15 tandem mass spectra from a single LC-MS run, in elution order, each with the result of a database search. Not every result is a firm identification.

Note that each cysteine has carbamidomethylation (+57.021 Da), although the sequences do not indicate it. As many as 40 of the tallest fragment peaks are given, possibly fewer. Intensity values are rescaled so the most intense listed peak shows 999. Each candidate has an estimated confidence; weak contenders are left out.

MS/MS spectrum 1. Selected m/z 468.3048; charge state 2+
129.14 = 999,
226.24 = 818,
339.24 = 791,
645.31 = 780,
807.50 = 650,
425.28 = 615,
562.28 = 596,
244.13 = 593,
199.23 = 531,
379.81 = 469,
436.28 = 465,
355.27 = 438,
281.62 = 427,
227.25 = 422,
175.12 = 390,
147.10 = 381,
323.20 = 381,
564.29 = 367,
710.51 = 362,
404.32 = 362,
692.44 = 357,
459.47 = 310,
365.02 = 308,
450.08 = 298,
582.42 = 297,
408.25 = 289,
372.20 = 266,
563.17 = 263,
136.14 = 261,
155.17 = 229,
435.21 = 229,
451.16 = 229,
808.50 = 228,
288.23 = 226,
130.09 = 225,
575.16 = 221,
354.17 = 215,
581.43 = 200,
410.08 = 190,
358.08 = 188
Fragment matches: 147.10: y1 +K; 244.13: y2 +P; 372.20: y3 +K; 582.42: y5 +PL; 710.51: y7 +GA; 807.50: y8 +P; 404.32: y8++; 354.17: b4; 564.29: b6 +PL; 692.44: b7 +K; 129.14: y1-H2O; 459.47: precursor-H2O++; 808.50: y8 M+1
Candidate peptides: {"KPGAPLKPK": 0.98}
Precursor neutral mass: 934.595 Da

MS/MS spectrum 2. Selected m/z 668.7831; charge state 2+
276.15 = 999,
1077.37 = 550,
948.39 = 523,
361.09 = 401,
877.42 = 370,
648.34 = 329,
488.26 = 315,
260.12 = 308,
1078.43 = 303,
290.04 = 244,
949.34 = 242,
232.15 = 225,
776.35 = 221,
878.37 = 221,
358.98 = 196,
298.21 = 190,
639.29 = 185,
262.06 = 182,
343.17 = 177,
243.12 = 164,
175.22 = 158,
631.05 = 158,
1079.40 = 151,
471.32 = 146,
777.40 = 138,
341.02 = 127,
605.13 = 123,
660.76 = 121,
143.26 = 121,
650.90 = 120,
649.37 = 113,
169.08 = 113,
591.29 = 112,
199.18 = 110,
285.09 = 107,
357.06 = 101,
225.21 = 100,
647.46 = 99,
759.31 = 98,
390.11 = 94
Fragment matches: 175.22: y1 +R; 276.15: y2 +T; 488.26: y4 +PD; 648.34: y5 +C; 776.35: y6 +Q; 877.42: y7 +T; 948.39: y8 +A; 1077.37: y9 +E; 260.12: b2 +VC; 471.32: y4-NH3; 759.31: y6-NH3; 243.12: b2-NH3; 232.15: a2; 361.09: a3; 649.37: y5 M+1; 777.40: y6 M+1; 878.37: y7 M+1; 949.34: y8 M+1; 1078.43: y9 M+1
Candidate peptides: {"VCEATQCPDTR": 0.99}
Precursor neutral mass: 1335.552 Da

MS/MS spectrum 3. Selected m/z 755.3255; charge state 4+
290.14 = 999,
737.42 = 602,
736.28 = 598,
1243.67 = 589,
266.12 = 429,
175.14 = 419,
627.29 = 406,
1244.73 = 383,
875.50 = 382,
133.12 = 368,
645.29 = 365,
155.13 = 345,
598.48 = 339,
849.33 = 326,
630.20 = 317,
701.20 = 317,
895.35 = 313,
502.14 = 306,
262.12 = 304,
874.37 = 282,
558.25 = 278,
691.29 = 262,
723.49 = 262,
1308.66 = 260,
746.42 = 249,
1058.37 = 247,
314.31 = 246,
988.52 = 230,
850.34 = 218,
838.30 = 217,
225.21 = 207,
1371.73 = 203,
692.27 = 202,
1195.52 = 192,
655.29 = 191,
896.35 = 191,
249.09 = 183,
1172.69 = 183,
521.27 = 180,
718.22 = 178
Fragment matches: 175.14: y1 +R; 290.14: y2 +D; 502.14: y4 +PN[+0.9840]; 630.20: y6 +GA; 701.20: y7 +A; 838.30: y8 +H; 895.35: y9 +G; 1058.37: y10 +Y; 1195.52: y11 +H; 598.48: y11++; 1308.66: y12 +L; 655.29: y12++; 225.21: b2 +HS; 736.28: b6; 849.33: b7 +I; 558.25: b5-H2O; 850.34: b7 M+1; 896.35: y9 M+1
Candidate peptides: {"HSSYTCICGSGENSAVLHYGHAGAPN[+0.9840]DR": 0.90}
Precursor neutral mass: 3017.273 Da

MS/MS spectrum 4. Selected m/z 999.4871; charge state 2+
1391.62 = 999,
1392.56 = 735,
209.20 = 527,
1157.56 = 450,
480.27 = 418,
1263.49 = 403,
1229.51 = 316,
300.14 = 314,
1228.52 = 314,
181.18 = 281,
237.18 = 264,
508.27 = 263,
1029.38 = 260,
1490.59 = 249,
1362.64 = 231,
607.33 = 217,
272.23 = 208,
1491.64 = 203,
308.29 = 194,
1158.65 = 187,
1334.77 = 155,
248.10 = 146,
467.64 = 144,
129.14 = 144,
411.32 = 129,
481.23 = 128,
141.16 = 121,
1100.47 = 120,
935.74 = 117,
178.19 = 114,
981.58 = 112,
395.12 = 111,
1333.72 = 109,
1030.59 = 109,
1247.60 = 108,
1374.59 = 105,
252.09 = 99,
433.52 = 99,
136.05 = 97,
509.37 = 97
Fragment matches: 248.10: y2 +TK; 411.32: y3 +Y; 1029.38: y9; 1100.47: y10 +A; 1157.56: y11 +G; 1228.52: y12 +A; 1391.62: y13 +Y; 1490.59: y14 +V; 300.14: b2 +LW; 508.27: b4 +AH; 607.33: b5 +V; 129.14: y1-H2O; 1374.59: y13-NH3; 272.23: a2; 480.27: a4; 136.05: imm. Y; 509.37: b4 M+1; 1158.65: y11 M+1; 1392.56: y13 M+1; 1491.64: y14 M+1
Candidate peptides: {"LWAHVYAGAPVSSPEYTK and a sodium ion in place of a proton (+21.982 Da), position not fixed by the fragments": 0.90}
Precursor neutral mass: 1996.960 Da

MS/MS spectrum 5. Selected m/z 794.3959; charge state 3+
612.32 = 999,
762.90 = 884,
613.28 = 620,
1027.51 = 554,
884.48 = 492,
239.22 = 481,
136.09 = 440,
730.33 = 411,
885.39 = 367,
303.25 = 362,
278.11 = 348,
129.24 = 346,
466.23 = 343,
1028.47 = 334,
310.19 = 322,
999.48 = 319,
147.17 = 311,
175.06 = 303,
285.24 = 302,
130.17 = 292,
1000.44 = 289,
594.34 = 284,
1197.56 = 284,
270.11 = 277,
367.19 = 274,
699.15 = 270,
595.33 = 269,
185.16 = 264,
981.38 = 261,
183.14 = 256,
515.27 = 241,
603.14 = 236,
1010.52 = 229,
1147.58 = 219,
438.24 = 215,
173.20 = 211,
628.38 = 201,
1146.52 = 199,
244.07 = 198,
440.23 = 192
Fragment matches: 147.17: y1 +K; 303.25: y3 +GV; 515.27: y5 +PD; 612.32: y6 +P; 884.48: y10; 999.48: y11 +N[+0.9840]; 1146.52: y12 +F; 628.38: y18+++; 981.38: b19++; 285.24: y3-H2O; 594.34: y6-H2O; 183.14: b2-H2O; 270.11: b3-H2O; 367.19: b4-H2O; 173.20: a2
Candidate peptides: {"LSSPLHFVNTHFN[+0.9840]GAGSPPDGVK selected as M+2": 0.90}
Precursor neutral mass: 2380.166 Da (M+2 peak)

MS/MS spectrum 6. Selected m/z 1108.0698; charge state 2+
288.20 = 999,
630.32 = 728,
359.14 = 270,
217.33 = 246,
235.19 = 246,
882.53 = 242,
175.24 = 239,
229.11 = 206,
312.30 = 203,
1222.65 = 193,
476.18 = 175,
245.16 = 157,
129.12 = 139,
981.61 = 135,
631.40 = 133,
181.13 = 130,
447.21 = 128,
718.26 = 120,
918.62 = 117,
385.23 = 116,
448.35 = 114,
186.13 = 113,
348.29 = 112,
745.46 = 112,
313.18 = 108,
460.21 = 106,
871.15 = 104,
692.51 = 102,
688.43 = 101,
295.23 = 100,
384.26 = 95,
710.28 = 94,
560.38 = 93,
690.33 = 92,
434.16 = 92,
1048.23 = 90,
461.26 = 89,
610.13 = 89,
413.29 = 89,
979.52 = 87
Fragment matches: 175.24: y1 +R; 288.20: y2 +L; 460.21: y4 +GD; 630.32: y6 +GL; 745.46: y7 +D; 882.53: y8 +H; 981.61: y9 +V; 1222.65: y11 +QL; 186.13: b2 +AN; 385.23: y3-H2O; 413.29: b4-NH3; 631.40: y6 M+1
Candidate peptides: {"ANPFNTPHLQLVHDGLGDLR selected as M+1": 0.95}
Precursor neutral mass: 2214.125 Da (M+1 peak)

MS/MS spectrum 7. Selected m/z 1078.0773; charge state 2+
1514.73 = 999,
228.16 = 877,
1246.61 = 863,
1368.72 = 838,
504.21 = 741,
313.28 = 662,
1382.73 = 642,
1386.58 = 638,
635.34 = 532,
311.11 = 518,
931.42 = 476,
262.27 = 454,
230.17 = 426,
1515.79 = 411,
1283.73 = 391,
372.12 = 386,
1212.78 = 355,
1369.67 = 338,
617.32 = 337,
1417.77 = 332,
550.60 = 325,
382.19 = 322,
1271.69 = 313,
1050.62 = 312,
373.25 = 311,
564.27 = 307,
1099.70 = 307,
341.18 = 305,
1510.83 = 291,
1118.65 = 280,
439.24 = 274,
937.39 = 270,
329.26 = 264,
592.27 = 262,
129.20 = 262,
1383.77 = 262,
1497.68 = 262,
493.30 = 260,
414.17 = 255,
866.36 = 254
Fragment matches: nothing assigned
Candidate peptides: unassigned
Precursor neutral mass: 2154.140 Da

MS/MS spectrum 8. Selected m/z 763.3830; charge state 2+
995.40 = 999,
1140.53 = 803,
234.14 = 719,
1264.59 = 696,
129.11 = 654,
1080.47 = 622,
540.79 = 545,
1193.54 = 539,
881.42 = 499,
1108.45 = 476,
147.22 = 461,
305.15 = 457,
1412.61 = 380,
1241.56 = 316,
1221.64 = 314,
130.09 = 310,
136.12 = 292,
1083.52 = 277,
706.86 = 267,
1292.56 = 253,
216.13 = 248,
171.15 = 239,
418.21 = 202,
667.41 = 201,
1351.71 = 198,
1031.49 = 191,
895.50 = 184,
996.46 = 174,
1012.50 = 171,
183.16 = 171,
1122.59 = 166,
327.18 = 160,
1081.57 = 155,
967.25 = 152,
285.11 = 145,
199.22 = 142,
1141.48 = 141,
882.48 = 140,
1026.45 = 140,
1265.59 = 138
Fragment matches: 147.22: y1 +K; 234.14: y2 +S; 305.15: y3 +A; 418.21: y4 +L; 895.50: y8; 1026.45: y9 +M; 1083.52: y10 +G; 1140.53: y11 +G; 1241.56: y12 +T; 1412.61: y14 +GN; 706.86: y14++; 171.15: b2 +IG; 285.11: b3 +N; 881.42: b9; 995.40: b10 +N; 1108.45: b11 +I; 1221.64: b12 +L; 1292.56: b13 +A; 129.11: y1-H2O; 216.13: y2-H2O; 1122.59: y11-H2O; 882.48: b9 M+1; 996.46: b10 M+1; 1141.48: y11 M+1
Candidate peptides: {"IGNTGGMLDNILASK and a sodium ion in place of a proton (+21.982 Da), position not fixed by the fragments": 0.90}
Precursor neutral mass: 1524.751 Da

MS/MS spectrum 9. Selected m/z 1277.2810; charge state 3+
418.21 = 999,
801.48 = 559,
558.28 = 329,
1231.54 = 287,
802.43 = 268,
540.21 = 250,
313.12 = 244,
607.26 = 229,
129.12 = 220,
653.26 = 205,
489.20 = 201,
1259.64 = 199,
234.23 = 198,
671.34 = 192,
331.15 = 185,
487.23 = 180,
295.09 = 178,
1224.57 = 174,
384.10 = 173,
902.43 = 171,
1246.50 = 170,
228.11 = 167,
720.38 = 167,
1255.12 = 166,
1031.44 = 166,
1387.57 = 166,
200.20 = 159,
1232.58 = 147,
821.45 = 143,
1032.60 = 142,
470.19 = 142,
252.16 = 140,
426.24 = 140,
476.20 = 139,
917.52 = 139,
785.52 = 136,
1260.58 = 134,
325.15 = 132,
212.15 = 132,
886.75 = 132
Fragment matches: 234.23: y2 +SK; 418.21: y4 +PS; 489.20: y5 +A; 801.48: y8 +PNT; 902.43: y9 +T; 1031.44: y10 +E; 1231.54: y12 +SI; 886.75: y17++; 487.23: b4; 1387.57: b11; 129.12: y1-H2O; 470.19: b4-NH3; 802.43: y8 M+1; 1232.58: y12 M+1
Candidate peptides: {"DNKEQFMENHNPINSATSISNIISIETPNTAPSSK selected as M+1": 0.90}
Precursor neutral mass: 3828.821 Da (M+1 peak)

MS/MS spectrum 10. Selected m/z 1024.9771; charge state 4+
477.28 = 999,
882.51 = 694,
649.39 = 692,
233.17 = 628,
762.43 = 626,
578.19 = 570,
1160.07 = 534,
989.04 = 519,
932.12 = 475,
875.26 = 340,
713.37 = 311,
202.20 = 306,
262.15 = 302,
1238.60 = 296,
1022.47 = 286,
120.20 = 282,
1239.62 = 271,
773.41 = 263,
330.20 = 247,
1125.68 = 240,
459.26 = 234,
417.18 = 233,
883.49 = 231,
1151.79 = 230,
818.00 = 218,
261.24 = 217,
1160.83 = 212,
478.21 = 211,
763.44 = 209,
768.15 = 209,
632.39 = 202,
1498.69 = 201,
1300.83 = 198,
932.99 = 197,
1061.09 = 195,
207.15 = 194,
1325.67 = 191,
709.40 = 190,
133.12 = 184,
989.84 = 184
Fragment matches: 262.15: y2 +DK; 477.28: y5 +GSA; 578.19: y6 +T; 649.39: y7 +A; 762.43: y8 +L; 875.26: y9 +I; 1022.47: y10 +F; 1151.79: y11 +E; 1238.60: y12 +S; 1498.69: y14 +PY; 202.20: b2 +SN; 417.18: b4 +NT; 632.39: b6 +SK; 1325.67: b13; 818.00: b16++ +HTA; 882.51: b17++ +E; 932.12: b18++ +V; 989.04: b19++ +N; 713.37: b20+++ +C; 1125.68: b21++ +L; 459.26: y5-H2O; 1160.07: b22-H2O++; 120.20: imm. F; 478.21: y5 M+1; 763.44: y8 M+1; 1239.62: y12 M+1
Candidate peptides: {"SNNTSKPSHSVDAHTAEVNCLSFNPYSEFILATGSADK selected as M+1": 0.85, "SNNTSKPSHSVDAHTAEVNCLSFN[+0.9840]PYSEFILATGSADK": 0.05}
Precursor neutral mass: 4095.879 Da (M+1 peak)

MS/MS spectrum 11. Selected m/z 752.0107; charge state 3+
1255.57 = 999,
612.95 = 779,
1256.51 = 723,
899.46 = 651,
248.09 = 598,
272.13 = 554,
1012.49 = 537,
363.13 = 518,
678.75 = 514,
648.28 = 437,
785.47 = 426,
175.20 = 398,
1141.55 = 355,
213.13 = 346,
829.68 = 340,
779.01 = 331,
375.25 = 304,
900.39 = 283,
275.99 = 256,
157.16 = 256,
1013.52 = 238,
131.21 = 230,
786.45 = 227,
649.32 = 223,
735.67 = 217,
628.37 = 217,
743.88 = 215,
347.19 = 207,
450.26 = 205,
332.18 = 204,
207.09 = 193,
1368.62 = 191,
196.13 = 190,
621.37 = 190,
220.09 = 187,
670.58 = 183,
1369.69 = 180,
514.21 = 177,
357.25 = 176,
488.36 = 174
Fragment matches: 175.20: y1 +R; 375.25: y3 +SL; 488.36: y4 +L; 648.28: y5 +C; 785.47: y6 +H; 899.46: y7 +N; 1012.49: y8 +L; 1141.55: y9 +E; 1255.57: y10 +N; 628.37: y10++; 1368.62: y11 +I; 779.01: y13++ +ST; 829.68: y14++ +T; 248.09: b2 +SC; 363.13: b3 +D; 678.75: b12++; 157.16: y1-H2O; 357.25: y3-H2O; 612.95: b11-H2O++; 220.09: a2; 450.26: y7++ or b4; 735.67: y12++ or b13++; 649.32: y5 M+1; 786.45: y6 M+1; 900.39: y7 M+1; 1013.52: y8 M+1; 1256.51: y10 M+1; 1369.69: y11 M+1
Candidate peptides: {"SCDSFTSTINELNHCLSLR": 0.99}
Precursor neutral mass: 2253.010 Da

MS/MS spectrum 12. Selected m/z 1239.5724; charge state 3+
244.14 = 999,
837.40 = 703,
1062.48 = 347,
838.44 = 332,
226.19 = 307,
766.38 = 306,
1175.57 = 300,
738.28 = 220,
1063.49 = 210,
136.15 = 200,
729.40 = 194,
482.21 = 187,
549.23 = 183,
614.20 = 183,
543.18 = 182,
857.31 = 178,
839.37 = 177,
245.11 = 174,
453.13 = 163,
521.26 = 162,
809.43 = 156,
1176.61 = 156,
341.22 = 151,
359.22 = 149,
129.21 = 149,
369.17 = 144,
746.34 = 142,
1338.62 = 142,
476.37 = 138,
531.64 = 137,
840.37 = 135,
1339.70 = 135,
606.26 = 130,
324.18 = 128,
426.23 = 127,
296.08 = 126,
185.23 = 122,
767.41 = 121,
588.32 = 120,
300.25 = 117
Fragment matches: 244.14: y2 +PK; 359.22: y3 +D; 543.18: y5 +AL; 729.40: y7 +GE; 857.31: y8 +Q; 341.22: b3 +VLQ; 549.23: b5 +AH; 606.26: b6 +G; 766.38: b7 +C; 837.40: b8 +A; 1062.48: b10 +PQ; 531.64: b10++; 1175.57: b11 +L; 1338.62: b12 +Y; 226.19: y2-H2O; 324.18: b3-NH3; 185.23: a2; 521.26: a5; 809.43: a8; 588.32: b6-H2O or b11++; 136.15: imm. Y; 767.41: b7 M+1; 838.44: b8 M+1; 1063.49: b10 M+1; 1176.61: b11 M+1; 1339.70: b12 M+1
Candidate peptides: {"VLQAHGCAPQLYCTFNN[+0.9840]GLCYEFIQGEALDPK selected as M+2": 0.70, "VLQAHGCAPQLYCTFN[+0.9840]NGLCYEFIQGEALDPK selected as M+2": 0.15, "anything else": 0.15}
Precursor neutral mass: 3715.695 Da (M+2 peak)

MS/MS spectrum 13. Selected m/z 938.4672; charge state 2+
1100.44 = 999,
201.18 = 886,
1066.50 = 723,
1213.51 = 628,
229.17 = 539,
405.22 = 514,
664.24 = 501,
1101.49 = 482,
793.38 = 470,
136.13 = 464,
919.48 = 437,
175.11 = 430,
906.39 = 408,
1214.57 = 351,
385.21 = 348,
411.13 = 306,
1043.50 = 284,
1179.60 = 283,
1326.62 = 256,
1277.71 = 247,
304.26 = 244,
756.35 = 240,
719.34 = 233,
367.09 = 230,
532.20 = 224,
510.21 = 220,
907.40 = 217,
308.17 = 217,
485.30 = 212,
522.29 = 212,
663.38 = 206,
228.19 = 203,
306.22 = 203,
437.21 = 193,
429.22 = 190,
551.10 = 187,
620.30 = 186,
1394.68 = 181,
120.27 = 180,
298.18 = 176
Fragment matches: 175.11: y1 +R; 405.22: y3 +MV; 664.24: y6 +GSD; 793.38: y7 +E; 906.39: y8 +I; 1043.50: y9 +H; 1100.44: y10 +G; 551.10: y10++; 1213.51: y11 +L; 1326.62: y12 +L; 229.17: b2 +DI; 663.38: b6; 298.18: b3-H2O; 385.21: b4-H2O; 532.20: b5-H2O; 201.18: a2; 522.29: y9++ or a5; 907.40: y8 M+1; 1101.49: y10 M+1; 1214.57: y11 M+1
Candidate peptides: {"DISSFLLGHIEGSDMVR": 0.99}
Precursor neutral mass: 1874.920 Da

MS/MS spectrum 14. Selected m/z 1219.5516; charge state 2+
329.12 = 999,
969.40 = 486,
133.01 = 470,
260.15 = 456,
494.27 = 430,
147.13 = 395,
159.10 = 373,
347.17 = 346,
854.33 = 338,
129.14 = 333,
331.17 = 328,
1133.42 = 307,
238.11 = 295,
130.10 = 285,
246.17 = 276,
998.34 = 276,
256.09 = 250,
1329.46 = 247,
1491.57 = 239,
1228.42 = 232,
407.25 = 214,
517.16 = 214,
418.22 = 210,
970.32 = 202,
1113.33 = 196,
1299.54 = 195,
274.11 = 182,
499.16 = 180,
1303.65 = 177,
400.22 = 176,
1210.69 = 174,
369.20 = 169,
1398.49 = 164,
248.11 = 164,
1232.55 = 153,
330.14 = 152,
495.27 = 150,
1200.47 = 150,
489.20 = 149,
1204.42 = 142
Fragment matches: 147.13: y1 +K; 260.15: y2 +L; 407.25: y3 +F; 494.27: y4 +S; 347.17: b3 +VSC; 517.16: b5 +LG; 854.33: b8 +VTD[+21.9819]; 969.40: b9 +D; 1228.42: b12 +GMA; 1398.49: b14 +VA; 129.14: y1-H2O; 329.12: b3-H2O; 499.16: b5-H2O; 489.20: a5; 998.34: a10; 1200.47: a12; 1299.54: a13; 495.27: y4 M+1; 970.32: b9 M+1
Candidate peptides: {"VSCLGVTDDGMAVATGSWDSFLK, carrying a sodium ion in place of a proton (+21.982 Da) at an undetermined site": 0.40, "anything else": 0.60}
Precursor neutral mass: 2437.089 Da

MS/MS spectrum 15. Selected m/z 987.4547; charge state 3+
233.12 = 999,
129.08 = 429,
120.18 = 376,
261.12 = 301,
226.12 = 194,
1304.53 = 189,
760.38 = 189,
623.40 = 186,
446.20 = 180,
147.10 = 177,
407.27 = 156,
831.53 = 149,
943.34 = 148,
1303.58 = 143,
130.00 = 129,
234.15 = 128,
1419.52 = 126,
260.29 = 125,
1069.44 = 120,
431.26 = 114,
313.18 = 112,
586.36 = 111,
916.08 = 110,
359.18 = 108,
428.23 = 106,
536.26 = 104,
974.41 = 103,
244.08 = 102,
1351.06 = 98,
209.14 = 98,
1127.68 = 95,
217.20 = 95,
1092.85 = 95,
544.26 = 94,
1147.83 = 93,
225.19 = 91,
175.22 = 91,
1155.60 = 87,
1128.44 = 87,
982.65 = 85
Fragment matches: nothing assigned
Candidate peptides: unknown
Precursor neutral mass: 2959.342 Da

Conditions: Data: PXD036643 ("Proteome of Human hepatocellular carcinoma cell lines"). Species of origin: Homo sapiens. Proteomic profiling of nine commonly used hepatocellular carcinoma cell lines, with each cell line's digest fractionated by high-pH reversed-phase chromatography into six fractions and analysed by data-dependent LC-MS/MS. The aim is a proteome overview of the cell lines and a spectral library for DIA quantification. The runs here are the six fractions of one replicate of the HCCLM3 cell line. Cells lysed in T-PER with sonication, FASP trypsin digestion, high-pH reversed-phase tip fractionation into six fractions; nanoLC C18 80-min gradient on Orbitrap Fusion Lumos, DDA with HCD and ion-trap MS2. Recorded for this sample: run type: fraction series; strain: HCCLM3; material: cultured cells; health: hepatocellular carcinoma; medium: DMEM with 10% fetal bovine serum; extract: whole-cell lysate tryptic peptides, high-pH reversed-phase fractionated; fraction: 6. Enzyme used for proteolysis: trypsin. Fragmentation by HCD. Low-resolution MS/MS; allow 0.5 m/z on fragment masses.